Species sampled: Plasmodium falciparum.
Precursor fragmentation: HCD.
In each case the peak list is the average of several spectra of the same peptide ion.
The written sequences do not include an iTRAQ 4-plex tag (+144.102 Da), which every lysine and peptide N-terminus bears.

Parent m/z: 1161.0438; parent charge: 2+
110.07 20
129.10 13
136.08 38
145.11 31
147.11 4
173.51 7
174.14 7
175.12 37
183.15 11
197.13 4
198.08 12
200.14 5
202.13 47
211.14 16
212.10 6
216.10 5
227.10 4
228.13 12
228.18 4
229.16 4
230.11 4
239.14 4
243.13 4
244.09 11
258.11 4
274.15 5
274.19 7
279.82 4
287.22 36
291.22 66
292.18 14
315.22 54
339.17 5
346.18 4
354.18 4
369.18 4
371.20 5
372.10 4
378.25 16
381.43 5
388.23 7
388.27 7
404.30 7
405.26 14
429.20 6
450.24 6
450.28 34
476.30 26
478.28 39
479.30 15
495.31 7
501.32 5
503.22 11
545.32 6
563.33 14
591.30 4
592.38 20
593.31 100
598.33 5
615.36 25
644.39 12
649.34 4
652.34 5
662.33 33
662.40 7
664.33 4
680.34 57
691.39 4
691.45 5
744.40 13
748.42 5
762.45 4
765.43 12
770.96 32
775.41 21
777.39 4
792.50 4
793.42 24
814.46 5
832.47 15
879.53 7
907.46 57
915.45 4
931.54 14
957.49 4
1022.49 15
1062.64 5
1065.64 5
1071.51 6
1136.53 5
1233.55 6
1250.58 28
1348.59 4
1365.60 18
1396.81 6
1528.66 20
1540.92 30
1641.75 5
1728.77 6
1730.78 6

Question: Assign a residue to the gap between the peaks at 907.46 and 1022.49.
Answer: The two peaks differ by 115.03; this matches aspartate (D), residue mass 115.03.

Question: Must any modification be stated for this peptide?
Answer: Nope.

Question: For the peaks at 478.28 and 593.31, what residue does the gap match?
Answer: The gap comes to 115.03. The residue that fits is aspartate (D), residue mass 115.03.

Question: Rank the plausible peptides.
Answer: GLYDSLYDNNDYENLNVR [99%]

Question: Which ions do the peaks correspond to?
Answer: y1 at 175.12 | y2 at 274.19 | y3 at 388.23 | y4 at 501.32 | y5 at 615.36 | y6 at 744.40 | y7 at 907.46 | y8 at 1022.49 | y9 at 1136.53 | y10 at 1250.58 | y11 at 1365.60 | y12 at 1528.66 | y13 at 1641.75 | y14 at 1728.77 | b1 at 202.13 | b2 at 315.22 | b3 at 478.28 | b4 at 593.31 | b5 at 680.34 | b6 at 793.42 | b8 at 1071.51 | y3-NH3 at 371.20 | y5-NH3 at 598.33 | y10-NH3 at 1233.55 | y11-NH3 at 1348.59 | b5-H2O at 662.33 | b6-H2O at 775.41 | a1 at 174.14 | a2 at 287.22 | a3 at 450.28 | a5 at 652.34 | a6 at 765.43 | int. NL-CO at 200.14 | int. EN-CO at 216.10 | int. NL at 228.13 | int. EN at 244.09 | Imm-Y at 136.08 | whole tag at 145.11

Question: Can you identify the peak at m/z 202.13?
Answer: m/z 202.13 corresponds to b1, i.e. the first residue (G), charge 1+.

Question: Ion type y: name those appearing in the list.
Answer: y1, y2, y3, y4, y5, y6, y7, y8, y9, y10, y11, y12, y13 and y14.

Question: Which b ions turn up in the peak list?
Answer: b1, b2, b3, b4, b5, b6 and b8.